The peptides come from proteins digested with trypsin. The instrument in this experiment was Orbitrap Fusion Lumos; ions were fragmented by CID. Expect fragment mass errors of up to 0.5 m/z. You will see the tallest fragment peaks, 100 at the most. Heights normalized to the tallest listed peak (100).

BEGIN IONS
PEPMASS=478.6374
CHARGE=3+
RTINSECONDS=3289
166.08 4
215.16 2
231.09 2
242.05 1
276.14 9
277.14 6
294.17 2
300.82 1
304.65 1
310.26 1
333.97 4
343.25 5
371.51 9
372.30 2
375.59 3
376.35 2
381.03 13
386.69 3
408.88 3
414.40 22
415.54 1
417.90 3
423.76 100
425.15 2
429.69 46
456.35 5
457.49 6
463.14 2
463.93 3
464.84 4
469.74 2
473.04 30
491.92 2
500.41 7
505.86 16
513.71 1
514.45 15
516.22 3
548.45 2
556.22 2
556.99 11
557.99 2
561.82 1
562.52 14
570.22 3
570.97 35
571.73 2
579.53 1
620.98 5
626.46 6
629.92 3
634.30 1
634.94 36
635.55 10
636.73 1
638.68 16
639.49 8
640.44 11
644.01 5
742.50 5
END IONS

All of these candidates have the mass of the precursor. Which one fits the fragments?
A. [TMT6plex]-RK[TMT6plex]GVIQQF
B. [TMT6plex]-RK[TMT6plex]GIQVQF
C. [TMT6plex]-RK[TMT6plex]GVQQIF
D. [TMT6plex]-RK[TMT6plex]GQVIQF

D
Looking at matched b and y ions, we get 7 for A, 8 for B, 6 for C and 10 for D.

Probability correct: 0.99
Assigned peaks: 166.08 is y1, 294.17 is y2, 464.84 is b4(2+), 514.45 is b5(2+), 570.97 is b6(2+), 381.03 is b6(3+), 634.94 is b7(2+), 423.76 is b7(3+), 276.14 is y2-H2O, 473.04 is parent-H2O(3+)